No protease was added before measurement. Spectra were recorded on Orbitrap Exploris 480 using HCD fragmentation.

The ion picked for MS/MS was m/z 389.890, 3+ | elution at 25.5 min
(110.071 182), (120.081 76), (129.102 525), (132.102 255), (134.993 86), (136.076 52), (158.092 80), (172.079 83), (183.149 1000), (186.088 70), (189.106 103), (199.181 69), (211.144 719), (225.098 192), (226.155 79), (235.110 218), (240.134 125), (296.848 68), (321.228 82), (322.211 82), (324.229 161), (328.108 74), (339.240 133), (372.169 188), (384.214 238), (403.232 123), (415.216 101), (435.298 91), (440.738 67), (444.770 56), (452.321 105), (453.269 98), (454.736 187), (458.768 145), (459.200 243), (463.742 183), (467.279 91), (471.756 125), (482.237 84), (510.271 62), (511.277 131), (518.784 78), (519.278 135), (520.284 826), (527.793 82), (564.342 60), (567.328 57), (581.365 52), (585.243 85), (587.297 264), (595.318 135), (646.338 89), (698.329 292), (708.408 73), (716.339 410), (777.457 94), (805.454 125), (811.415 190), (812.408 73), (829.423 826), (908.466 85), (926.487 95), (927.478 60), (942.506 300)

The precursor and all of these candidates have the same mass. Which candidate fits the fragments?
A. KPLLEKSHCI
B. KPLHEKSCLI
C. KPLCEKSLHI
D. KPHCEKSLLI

Candidate A.

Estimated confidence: 0.99
Labelled peaks: 183.149 internal-PL-CO, 520.284 y9++, 829.423 y7, 211.144 internal-PL, 716.339 y6, 942.506 y8, 698.329 y6-H2O, 587.297 y5, 132.102 y1, 459.200 y4, 384.214 parent-NH3+++, 235.110 y2, 225.098 internal-SH, 811.415 y7-H2O, 372.169 y3, 110.071 immonium H, 324.229 internal-PLL, 458.768 b8-NH3++, 339.240 b3, 511.277 y9-H2O++, 471.756 y8++, 452.321 b4, 415.216 y7++, 453.269 internal-PLLE, 467.279 b8++, 435.298 b4-NH3, 482.237 internal-EKSH, 321.228 b3-H2O, 322.211 b3-NH3, 226.155 b2, 518.784 b9++, 328.108 internal-SHC, 510.271 b9-NH3++, 564.342 b5-NH3, 581.365 b5